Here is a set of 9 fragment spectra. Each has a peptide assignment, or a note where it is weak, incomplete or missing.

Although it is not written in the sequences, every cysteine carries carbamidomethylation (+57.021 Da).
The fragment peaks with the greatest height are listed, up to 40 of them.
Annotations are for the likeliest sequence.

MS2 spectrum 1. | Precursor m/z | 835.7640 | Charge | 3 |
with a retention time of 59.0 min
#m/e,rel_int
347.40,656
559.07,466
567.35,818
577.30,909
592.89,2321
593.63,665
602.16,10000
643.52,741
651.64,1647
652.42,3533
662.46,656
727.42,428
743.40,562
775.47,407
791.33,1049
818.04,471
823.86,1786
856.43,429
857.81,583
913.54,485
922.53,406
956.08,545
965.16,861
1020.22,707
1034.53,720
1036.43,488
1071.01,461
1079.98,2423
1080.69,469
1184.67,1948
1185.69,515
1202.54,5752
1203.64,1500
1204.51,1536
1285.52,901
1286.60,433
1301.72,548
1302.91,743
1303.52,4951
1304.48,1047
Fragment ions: 602.16 [y12^2], 1202.54 [y12 or y23^2], 1303.52 [b12], 652.42 [b12^2], 1079.98 [b21^2], 592.89 [y12-H2O^2], 1184.67 [y12-H2O], 651.64 [y13^2], 1204.51 [b11], 791.33 [b7], 1304.48 [b12+i], 577.30 [b5], 1285.52 [b12-H2O], 965.16 [y19^2], 567.35 [b10^2], 1034.53 [y10], 1020.22 [b9], 662.46 [y6], 743.40 [y15^2], 1301.72 [y13], 956.08 [y19-H2O^2], 1185.69 [y12-H2O+i], 1036.43 [b20^2], 913.54 [b18-H2O^2], 559.07 [b5-H2O], 1071.01 [b21-H2O^2], 727.42 [b14-H2O^2], 775.47 [y7], 922.53 [b18^2]
Call: TCDSITLNN[+0.9840]IAVPAGTTLDLSSLK
Estimated confidence: toss-up, 50%
Runners-up: TCDSITLN[+0.9840]NIAVPAGTTLDLSSLK - toss-up, 40%
Observed mass: 2504.270 Da

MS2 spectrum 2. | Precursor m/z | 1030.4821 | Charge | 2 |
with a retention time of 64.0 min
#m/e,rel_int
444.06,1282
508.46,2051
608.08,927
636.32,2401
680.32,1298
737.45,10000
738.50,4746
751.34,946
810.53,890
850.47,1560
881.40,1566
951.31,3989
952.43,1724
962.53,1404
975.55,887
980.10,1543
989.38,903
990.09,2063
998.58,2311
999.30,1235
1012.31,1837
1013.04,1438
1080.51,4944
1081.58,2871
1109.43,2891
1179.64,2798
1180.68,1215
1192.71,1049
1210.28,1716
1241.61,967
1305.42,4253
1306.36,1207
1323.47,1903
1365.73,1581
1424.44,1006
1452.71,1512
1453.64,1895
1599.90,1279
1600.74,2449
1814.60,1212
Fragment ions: 737.45 [y6], 1080.51 [y9], 738.50 [y6+i], 951.31 [y8], 1109.43 [b9], 1081.58 [y9+i], 1179.64 [y10], 636.32 [y5], 508.46 [y4], 1323.47 [b11], 952.43 [y8+i], 1365.73 [y11], 881.40 [b7], 850.47 [y7], 1452.71 [y12], 962.53 [b8-H2O], 1180.68 [y10+i], 1192.71 [b10-H2O], 608.08 [b5]
Call: MSLIM[+31.9898]SWVETITQEM[+15.9949]GR
Estimated confidence: likely, 65%
Runners-up: M[+31.9898]SLIMSWVETITQEM[+15.9949]GR - long shot, 20%
Observed mass: 2058.950 Da

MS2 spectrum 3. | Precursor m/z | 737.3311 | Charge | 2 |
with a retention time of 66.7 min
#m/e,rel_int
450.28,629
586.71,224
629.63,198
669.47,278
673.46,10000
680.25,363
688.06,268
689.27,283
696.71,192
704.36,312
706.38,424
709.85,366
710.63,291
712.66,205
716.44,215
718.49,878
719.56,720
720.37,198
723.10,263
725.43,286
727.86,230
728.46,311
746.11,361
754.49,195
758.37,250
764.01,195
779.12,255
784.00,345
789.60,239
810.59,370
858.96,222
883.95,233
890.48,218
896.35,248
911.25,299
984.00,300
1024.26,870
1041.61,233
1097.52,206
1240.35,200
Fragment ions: 1024.26 [b8], 450.28 [y4], 746.11 [b6-H2O], 911.25 [b7], 896.35 [y7], 1240.35 [b10]
Call: [+27.9949]-DEFASWFLDTSK
Estimated confidence: long shot, 35%
Observed mass: 1472.648 Da

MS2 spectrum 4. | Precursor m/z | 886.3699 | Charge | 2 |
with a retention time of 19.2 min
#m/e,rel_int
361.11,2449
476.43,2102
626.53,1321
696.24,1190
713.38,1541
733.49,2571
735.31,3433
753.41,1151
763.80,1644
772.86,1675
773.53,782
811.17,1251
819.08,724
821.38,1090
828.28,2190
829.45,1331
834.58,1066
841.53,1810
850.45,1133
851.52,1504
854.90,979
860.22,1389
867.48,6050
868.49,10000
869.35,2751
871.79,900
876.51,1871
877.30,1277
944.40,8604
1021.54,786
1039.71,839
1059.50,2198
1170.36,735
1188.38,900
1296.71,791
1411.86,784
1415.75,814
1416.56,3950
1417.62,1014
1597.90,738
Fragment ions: 868.49 [b9-NH3], 944.40 [y9], 867.48 [b9-H2O], 1416.56 [y14], 869.35 [b9-NH3+i], 733.49 [y6], 361.11 [y3], 1059.50 [y10], 828.28 [b8], 476.43 [y4], 772.86 [y15^2], 763.80 [y15-H2O^2], 713.38 [b7], 829.45 [b8+i], 696.24 [b7-NH3], 1417.62 [y14+i], 1188.38 [y11], 1039.71 [b11], 1296.71 [b13], 1021.54 [b11-H2O], 1411.86 [b14], 1597.90 [b16], 1170.36 [y11-H2O]
Call: NLQGGNEDGPGPCN[+0.9840]GER
Estimated confidence: near certain, 98%
Precursor error: +1.4 ppm | Observed mass: 1770.725 Da | Order not fixed by the main ion series: N1-L2, G4-N6, G9-G11, P12-C13, G15-E16

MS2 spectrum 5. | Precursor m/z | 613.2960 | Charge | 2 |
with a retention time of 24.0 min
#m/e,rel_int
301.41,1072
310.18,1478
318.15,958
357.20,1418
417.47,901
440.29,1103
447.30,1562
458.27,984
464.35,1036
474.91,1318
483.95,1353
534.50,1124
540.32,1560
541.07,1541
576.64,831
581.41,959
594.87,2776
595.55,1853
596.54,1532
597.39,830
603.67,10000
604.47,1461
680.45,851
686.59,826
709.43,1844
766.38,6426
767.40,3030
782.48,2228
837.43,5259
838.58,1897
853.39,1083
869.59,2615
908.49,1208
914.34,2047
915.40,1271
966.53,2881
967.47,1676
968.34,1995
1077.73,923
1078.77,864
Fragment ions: 869.59 [y7], 968.34 [y8], 709.43 [y6], 357.20 [b4], 908.49 [b8], 534.50 [y9^2], 318.15 [y3], 417.47 [y4], 680.45 [b6]
Call: SAVVCYQ[+0.9840]VGNK
Estimated confidence: near certain, 98%
Precursor error: -2.8 ppm | Observed mass: 1224.577 Da | Order not fixed by the main ion series: S1-A2, G9-K11

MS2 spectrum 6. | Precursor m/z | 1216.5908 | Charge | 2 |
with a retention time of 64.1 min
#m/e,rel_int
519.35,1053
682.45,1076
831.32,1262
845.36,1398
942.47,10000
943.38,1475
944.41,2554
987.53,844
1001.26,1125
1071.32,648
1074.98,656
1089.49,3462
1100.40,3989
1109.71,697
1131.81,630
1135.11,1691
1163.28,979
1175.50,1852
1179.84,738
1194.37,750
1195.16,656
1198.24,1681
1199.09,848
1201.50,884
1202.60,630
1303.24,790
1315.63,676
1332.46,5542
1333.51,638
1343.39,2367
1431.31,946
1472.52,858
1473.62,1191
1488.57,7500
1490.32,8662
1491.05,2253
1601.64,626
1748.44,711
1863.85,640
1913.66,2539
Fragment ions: 942.47 [y7], 1490.32 [b14], 1488.57 [y12], 1332.46 [y10], 1100.40 [b11], 1089.49 [y8], 944.41 [b9], 1913.66 [b17], 1343.39 [b13], 943.38 [y7+i], 845.36 [y6], 831.32 [b8], 1473.62 [b14-NH3], 1001.26 [b10], 682.45 [y5], 519.35 [y4], 1431.31 [y11], 1201.50 [y9-NH3], 1472.52 [b14-H2O], 1074.98 [y18^2], 1071.32 [y8-H2O], 1863.85 [y15], 1333.51 [y10+i], 1202.60 [y9-NH3+i], 1131.81 [y19^2], 1601.64 [y13]
Call: AVIDAVDFLGVNEFPYYE[+14.0157]NDK
Estimated confidence: likely, 70%
Runners-up: AVIDAVDFLGVNEFPYYEND[+14.0157]K - long shot, 15%
Observed mass: 2431.167 Da

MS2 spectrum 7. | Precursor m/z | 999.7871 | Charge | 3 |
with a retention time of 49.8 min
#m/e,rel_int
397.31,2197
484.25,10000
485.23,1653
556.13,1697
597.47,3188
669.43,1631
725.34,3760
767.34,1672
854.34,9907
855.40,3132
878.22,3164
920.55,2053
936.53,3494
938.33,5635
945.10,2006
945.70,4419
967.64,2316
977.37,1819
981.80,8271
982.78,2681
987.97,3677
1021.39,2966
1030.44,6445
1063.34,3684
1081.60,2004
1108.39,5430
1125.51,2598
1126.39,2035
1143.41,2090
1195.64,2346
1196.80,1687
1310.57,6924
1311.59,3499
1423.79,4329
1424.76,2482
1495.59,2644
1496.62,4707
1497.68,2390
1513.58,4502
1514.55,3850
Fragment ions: 484.25 [y9^2], 854.34 [y8], 1030.44 [y20^2], 938.33 [b9], 1108.39 [b11], 945.70 [y18^2], 855.40 [y8+i], 1021.39 [y20-H2O^2], 967.64 [y9], 977.37 [b10-H2O], 767.34 [y7]
Call: AYGMTSDLVGINSN[+0.9840]YGDVATISNSCGTTK
Estimated confidence: long shot, 35%
Runners-up: AYGMTSDLVGIN[+0.9840]SNYGDVATISNSCGTTK - long shot, 25%
Observed mass: 2996.339 Da

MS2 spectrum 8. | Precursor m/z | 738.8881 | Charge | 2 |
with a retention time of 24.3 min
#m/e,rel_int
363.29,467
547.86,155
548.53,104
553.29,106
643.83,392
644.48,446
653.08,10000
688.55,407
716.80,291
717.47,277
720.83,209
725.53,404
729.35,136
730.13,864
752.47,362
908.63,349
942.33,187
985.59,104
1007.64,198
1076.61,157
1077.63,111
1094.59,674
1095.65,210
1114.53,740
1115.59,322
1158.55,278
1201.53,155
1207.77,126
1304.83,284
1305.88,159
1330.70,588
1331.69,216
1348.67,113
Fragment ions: 653.08 [y11^2], 730.13 [p-H2O^2], 1094.59 [y9], 1330.70 [b12], 363.29 [y3], 688.55 [y12^2], 725.53 [b7], 752.47 [y6], 908.63 [y7], 1304.83 [y11], 1331.69 [b12+i], 1095.65 [y9+i], 1305.88 [y11+i], 1076.61 [y9-H2O]
Call: TAPISVRPYQ[+0.9840]SEK
Estimated confidence: near certain, 98%
Precursor error: -0.2 ppm | Observed mass: 1475.762 Da | Order not fixed by the main ion series: P3-I4, S5-V6, P8-Q10, S11-E12

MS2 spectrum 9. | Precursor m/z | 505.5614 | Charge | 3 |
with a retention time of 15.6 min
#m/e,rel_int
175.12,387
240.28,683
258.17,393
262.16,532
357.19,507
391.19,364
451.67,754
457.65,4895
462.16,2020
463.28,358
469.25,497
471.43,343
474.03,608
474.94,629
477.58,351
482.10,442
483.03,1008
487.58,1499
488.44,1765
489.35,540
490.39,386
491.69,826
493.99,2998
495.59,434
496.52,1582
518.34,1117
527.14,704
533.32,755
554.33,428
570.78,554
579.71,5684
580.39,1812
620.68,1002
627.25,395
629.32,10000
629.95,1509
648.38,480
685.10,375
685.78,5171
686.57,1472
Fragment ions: 629.32 [y12^2], 579.71 [y11^2], 685.78 [y13^2], 457.65 [y13^3], 462.16 [y4], 518.34 [b11-H2O^2], 483.03 [y9^2 or b10-H2O^2], 491.69 [b10^2], 262.16 [y2], 357.19 [b4], 648.38 [y6], 627.25 [b13^2], 258.17 [b3], 391.19 [y3], 463.28 [y4+i]
Call: GSLVGHSDNN[+0.9840]AAEDK
Estimated confidence: likely, 75%
Runners-up: GSLVGHSDN[+0.9840]NAAEDK - long shot, 20%
Observed mass: 1513.662 Da

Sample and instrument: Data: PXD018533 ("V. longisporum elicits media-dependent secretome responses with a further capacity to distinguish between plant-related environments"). The sample analysed here came from Verticillium longisporum. Experimental condition: strain: Vl43; material: culture supernatant (exoproteome); medium: simulated xylem medium; time: 4 days in test medium after 4 days pre-culture. The peptides result from digestion with trypsin. MS instrument: LTQ Orbitrap Velos | fragmentation: CID. Fragment m/z values are accurate only to about 0.5.